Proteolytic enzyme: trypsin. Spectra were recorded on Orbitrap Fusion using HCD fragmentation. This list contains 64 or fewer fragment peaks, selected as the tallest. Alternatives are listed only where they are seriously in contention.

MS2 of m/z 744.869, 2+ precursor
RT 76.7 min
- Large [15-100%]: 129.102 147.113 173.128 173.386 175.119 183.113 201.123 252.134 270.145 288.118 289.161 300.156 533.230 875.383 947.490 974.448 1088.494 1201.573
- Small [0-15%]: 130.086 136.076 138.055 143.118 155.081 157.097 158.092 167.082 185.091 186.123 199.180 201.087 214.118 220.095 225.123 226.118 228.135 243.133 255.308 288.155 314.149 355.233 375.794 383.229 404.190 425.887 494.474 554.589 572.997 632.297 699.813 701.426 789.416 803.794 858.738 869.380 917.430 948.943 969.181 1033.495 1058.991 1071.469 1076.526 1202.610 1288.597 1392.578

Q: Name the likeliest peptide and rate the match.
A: LSSINVENVES(+27.99)NR
Reliability: very likely
Competing matches: -

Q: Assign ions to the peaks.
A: 158.092 is y1-NH3; 173.128 is a2; 175.119 is y1; 183.113 is b2-H2O; 186.123 is internal NV-CO; 201.123 is b2; 214.118 is internal NV; 228.135 is internal IN; 270.145 is b3-H2O; 288.155 is b3; 289.161 is y2; 383.229 is b4-H2O; 404.190 is y3; 533.230 is y4; 632.297 is y5; 875.383 is y7; 974.448 is y8; 1071.469 is y9-NH3; 1088.494 is y9; 1201.573 is y10; 1288.597 is y11

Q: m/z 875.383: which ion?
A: m/z 875.383 is labelled y7, which refers to the last 7 residues (ENVESNR), charge 1+.

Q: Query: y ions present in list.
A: y1, y2, y3, y4, y5, y7, y8, y9, y10 and y11.

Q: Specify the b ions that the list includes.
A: b2 and b3.